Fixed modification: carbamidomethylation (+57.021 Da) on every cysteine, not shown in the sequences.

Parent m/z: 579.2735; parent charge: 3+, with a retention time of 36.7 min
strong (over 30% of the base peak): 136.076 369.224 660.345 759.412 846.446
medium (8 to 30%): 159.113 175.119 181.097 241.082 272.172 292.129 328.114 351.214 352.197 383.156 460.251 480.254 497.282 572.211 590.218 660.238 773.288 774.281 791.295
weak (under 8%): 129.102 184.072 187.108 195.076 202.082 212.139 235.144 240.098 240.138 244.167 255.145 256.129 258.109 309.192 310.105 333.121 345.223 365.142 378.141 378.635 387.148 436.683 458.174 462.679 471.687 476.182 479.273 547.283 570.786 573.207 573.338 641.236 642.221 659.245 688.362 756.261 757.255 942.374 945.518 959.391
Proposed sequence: QESMNSNVSVYQPPR
Posterior probability: 0.99
Modifications: none
Theoretical neutral mass: 1734.7995 Da
Explained intensity: 77%
Cleavages seen: 11 of 14
Precursor neutral mass: 1734.799 Da
Ions assigned:
- y1, 175.119
- y2, 272.172
- y3, 369.224
- y4, 497.282
- y5, 660.345
- y6, 759.412
- y7, 846.446
- y8, 945.518
- b2, 258.109
- b4, 476.182
- b5, 590.218
- b7, 791.295
- y2-17, 255.145
- y3-18, 351.214
- y3-17, 352.197
- y4-18, 479.273
- y4-17, 480.254
- b2-18, 240.098
- b2-17, 241.082
- b3-17, 328.114
- b4-18, 458.174
- b5-18, 572.211
- b6-18, 659.245
- b7-18, 773.288
- b7-17, 774.281
- b9-18, 959.391
- internal VS-28, 159.113
- internal NS-18, 184.072
- internal VS, 187.108
- internal NS, 202.082
- internal YQ, 292.129
- internal SMN, 333.121
- immonium Y, 136.076

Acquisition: The sample was prepared from Homo sapiens. Enzyme: trypsin. Fragmentation type: HCD.